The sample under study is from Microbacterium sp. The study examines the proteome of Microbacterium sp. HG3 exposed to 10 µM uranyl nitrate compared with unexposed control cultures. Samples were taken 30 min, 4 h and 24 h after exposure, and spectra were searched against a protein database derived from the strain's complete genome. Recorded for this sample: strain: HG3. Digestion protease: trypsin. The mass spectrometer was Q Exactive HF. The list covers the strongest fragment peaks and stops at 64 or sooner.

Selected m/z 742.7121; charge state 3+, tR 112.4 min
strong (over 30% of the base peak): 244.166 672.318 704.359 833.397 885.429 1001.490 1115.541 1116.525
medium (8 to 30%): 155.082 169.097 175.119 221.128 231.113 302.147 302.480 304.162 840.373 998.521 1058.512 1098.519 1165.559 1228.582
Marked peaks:
m/z 175.119: y(1)
m/z 304.162: y(2)
m/z 704.359: y(6)
m/z 833.397: y(7)
m/z 1001.490: y(9)
m/z 1058.512: y(10)
m/z 1115.541: y(11)
m/z 169.097: b(2)
m/z 672.318: b(6)
m/z 885.429: b(8)
m/z 998.521: b(9)
m/z 155.082: internal-GP
Candidate sequences:
- APWSVMVNILGGPAEGTIEER [almost certain]
Modified residues: none | Calculated mass: 2225.1151 Da | Error: -0.3 ppm | Explained intensity: 68% | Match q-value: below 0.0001 | Neutral mass: 2225.114 Da | Order not fixed by the main ion series: A1-P2, W3-M6, V7-N8, P13-A14, G16-E19